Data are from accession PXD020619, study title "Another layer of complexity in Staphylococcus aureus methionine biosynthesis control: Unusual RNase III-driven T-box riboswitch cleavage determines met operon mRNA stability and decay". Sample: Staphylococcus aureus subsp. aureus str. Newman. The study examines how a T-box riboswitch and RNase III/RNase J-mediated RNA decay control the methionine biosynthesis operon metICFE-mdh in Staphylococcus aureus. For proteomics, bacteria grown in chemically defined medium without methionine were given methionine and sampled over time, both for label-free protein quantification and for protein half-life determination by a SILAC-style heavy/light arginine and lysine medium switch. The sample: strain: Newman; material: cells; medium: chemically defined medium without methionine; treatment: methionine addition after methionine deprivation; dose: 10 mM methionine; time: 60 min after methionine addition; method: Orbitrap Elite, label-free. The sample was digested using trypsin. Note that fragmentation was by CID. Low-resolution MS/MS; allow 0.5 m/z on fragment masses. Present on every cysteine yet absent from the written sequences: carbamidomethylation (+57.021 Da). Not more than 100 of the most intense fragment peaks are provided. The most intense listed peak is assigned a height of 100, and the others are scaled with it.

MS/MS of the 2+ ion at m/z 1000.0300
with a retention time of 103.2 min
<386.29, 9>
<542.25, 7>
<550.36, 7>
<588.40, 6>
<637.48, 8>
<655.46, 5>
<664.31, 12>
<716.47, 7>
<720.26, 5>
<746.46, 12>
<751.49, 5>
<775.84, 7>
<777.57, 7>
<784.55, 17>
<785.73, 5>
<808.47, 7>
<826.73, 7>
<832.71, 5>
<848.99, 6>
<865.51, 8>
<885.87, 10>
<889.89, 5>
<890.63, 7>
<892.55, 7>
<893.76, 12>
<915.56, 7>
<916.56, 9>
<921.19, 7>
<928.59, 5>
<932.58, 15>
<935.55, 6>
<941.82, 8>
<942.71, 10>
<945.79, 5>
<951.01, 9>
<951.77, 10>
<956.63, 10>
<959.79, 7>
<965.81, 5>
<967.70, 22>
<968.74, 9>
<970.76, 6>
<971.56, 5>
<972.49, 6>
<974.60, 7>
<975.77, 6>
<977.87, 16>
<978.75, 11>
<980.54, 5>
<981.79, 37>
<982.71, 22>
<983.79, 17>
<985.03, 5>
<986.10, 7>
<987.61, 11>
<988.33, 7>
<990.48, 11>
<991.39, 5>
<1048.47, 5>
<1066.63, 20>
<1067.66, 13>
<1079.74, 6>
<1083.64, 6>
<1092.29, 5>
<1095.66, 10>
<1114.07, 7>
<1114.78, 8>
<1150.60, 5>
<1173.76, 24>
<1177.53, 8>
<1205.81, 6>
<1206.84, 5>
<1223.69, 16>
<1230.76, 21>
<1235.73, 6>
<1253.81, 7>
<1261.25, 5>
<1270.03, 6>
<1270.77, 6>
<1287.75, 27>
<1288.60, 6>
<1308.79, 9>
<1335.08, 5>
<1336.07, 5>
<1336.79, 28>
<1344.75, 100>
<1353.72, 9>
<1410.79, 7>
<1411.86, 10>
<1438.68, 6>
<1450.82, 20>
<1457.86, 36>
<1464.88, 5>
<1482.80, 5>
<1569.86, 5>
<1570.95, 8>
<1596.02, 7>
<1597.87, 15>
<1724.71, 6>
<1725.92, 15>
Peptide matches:
1. VESIIIGGGPCGLSAAIEQK | confident, 99%
Modified residues: only the fixed ones
Molecular formula: C86H147N23O29S
Calculated monoisotopic mass: 1998.0456 Da
Error: -0.1 ppm
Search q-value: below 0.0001
Protein match: Pyridine nucleotide-disulphide oxidoreductase (NWMN_1388, A0A0H3K8L5)
Protein's organism: Staphylococcus aureus
Residues the ladder does not order: V1-I4, P10-C11, G12-L13, S14-A15, E18-K20
Annotation: 588.40 y5, 746.46 y7 +SA, 916.56 y9 +GL, 1173.76 y11 +PC, 1230.76 y12 +G, 1287.75 y13 +G, 1344.75 y14 +G, 1457.86 y15 +I, 1570.95 y16 +I, 655.46 b6, 1083.64 b11, 1253.81 b13 +GL, 1411.86 b15 +SA, 1482.80 b16 +A, 1596.02 b17 +I, 386.29 y3-H2O, 1270.77 y13-NH3, 941.82 y19-H2O++, 637.48 b6-H2O, 751.49 b8-H2O, 808.47 b9-H2O, 1235.73 b13-H2O, 1464.88 b16-H2O, 1288.60 y13 13C